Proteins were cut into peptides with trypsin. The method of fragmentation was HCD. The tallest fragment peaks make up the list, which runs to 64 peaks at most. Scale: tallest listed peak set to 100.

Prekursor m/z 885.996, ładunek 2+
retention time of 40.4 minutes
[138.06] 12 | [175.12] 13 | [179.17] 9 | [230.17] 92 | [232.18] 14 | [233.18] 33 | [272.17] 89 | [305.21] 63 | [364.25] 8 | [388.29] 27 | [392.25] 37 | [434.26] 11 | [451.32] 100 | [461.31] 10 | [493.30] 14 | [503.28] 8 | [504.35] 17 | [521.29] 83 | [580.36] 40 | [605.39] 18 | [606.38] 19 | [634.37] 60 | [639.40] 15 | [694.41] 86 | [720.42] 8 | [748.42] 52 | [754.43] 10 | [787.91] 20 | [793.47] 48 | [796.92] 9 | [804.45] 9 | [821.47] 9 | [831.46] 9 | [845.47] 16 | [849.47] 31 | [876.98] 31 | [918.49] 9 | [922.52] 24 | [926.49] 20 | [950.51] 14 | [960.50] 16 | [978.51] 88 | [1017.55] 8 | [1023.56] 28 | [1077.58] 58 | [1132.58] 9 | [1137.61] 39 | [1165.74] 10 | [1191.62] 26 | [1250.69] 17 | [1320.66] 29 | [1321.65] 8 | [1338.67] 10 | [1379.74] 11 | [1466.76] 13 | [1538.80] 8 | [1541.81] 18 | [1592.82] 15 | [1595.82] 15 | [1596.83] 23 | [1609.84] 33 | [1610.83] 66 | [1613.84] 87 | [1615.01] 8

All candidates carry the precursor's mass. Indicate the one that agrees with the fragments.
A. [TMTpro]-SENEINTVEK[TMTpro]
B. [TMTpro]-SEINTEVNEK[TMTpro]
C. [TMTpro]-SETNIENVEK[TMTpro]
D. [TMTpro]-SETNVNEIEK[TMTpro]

Best fit: B

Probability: 99%
Fragment matches:
* 305.21 = intact tag
* 364.25 = a1
* 392.25 = b1
* 451.32 = y1
* 493.30 = a2
* 503.28 = b2-H2O
* 521.29 = b2
* 580.36 = y2
* 606.38 = a3
* 634.37 = b3
* 694.41 = y3
* 720.42 = a4
* 748.42 = b4
* 793.47 = y4
* 821.47 = a5
* 831.46 = b5-H2O
* 849.47 = b5
* 876.98 = precursor-H2O^2+
* 922.52 = y5
* 950.51 = a6
* 960.50 = b6-H2O
* 978.51 = b6
* 1023.56 = y6
* 1077.58 = b7
* 1137.61 = y7
* 1191.62 = b8
* 1250.69 = y8
* 1320.66 = b9
* 1379.74 = y9